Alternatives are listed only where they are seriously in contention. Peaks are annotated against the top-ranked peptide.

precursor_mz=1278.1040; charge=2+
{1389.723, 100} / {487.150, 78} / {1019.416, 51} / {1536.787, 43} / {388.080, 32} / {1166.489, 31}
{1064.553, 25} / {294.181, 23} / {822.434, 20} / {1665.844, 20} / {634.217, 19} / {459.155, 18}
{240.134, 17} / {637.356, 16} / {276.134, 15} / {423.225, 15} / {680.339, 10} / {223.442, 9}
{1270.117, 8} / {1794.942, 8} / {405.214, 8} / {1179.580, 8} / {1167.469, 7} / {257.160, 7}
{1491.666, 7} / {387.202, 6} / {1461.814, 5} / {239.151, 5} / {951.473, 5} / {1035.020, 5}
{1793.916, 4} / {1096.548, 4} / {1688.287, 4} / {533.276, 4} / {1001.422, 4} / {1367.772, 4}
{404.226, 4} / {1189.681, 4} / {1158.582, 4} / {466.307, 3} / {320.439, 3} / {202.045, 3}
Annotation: 257.160: int(QK) | 276.134: int(FQ) | 294.181: y2+ | 388.080: b3+ | 404.226: int(FQK) | 405.214: y3-H2O+ | 423.225: y3+ | 459.155: a4+ | 487.150: b4+ | 634.217: b5+ | 637.356: y5+ | 822.434: y7+ | 951.473: y8+ | 1001.422: b8-H2O+ | 1019.416: b8+ | 1035.020: y17++ | 1064.553: y9+ | 1166.489: b9+ | 1179.580: y10+ | 1389.723: y12+ | 1491.666: b12+ | 1536.787: y13+ | 1665.844: y14+ | 1793.916: y15+
Suggested sequence: C[Pyro-carbamidomethyl]DEVFQKEFPLDLEGQTIEFK - 70%

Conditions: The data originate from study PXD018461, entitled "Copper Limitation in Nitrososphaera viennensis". The material is from Nitrososphaera viennensis EN76. The sample: strain: EN76; material: cells; treatment: copper limitation (TETA chelator); time: 13 days; extract: TRIzol protein extract. Proteolysis was carried out with trypsin. The data come from Q Exactive Plus. Processing: isotope clusters collapsed and converted to charge 1; other peaks left as measured.